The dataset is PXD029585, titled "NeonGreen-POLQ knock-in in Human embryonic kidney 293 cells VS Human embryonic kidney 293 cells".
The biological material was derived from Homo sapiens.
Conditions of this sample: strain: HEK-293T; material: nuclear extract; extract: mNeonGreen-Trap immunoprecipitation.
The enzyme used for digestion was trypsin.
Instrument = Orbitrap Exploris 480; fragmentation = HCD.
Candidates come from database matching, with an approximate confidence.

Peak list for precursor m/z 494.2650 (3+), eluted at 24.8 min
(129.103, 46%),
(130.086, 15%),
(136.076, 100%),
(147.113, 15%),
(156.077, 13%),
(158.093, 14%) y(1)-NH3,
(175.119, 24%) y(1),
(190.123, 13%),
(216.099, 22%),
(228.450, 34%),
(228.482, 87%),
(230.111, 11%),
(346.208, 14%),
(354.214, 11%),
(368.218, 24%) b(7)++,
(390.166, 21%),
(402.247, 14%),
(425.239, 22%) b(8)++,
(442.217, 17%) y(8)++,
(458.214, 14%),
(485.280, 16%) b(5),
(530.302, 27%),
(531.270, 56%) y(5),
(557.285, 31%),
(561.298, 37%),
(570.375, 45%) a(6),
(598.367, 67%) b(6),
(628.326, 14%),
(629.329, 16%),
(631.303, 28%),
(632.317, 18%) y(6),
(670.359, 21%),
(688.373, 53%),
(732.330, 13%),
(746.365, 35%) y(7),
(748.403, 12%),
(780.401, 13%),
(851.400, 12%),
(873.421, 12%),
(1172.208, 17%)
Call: RVAASLHNTPMGAR (0.90)
PTMs: none
Molecular formula: C61H105N23O18S
Matched intensity: 31%
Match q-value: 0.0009
Protein match: Activator of basal transcription 1 (ABT1, Q9ULW3)
Species: Homo sapiens